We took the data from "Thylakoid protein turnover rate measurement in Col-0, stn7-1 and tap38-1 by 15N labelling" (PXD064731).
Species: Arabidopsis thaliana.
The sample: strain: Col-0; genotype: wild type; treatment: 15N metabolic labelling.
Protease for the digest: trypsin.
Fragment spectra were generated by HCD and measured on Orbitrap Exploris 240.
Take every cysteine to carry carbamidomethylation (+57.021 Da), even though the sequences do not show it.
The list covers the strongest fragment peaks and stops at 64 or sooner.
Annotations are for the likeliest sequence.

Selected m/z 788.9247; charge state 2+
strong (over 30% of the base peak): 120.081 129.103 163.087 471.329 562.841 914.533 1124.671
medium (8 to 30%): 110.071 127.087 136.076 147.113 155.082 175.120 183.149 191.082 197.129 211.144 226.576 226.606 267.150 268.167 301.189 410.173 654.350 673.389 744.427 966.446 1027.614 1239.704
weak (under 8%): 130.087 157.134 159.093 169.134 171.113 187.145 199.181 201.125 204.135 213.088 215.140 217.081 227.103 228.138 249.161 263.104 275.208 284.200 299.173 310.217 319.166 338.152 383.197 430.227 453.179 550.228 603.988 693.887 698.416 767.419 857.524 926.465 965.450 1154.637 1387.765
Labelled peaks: {"y1 +K": 147.113, "y2 +K": 275.208, "y4 +PV": 471.329, "y6 +SD": 673.389, "y7 +A": 744.427, "y9 +GL": 914.533, "y10 +L": 1027.614, "y11 +P": 1124.671, "y11^2+": 562.841, "y12 +D": 1239.704, "y13^2+ +F": 693.887, "b1 +(carb)-F": 191.082, "b2 +F": 338.152, "b3 +D": 453.179, "b4 +P": 550.228, "y1-H2O": 129.103, "y1-NH3": 130.087, "a1": 163.087, "internal PV-CO": 169.134, "internal LG": 171.113, "internal PL-CO": 183.149, "internal PV": 197.129, "internal PL": 211.144, "internal DP": 213.088, "internal FD": 263.104, "internal PLG": 268.167, "internal LGL": 284.200, "immonium F": 120.081}
Call: (carb)-FFDPLGLASDPVKK
ID confidence: 85%
Could also be: another sequence or form, 15%
Modifications: carbamylation on the N-terminus
Error: +3.3 ppm
Bond coverage: 10 of 13
Precursor neutral mass: 1575.835 Da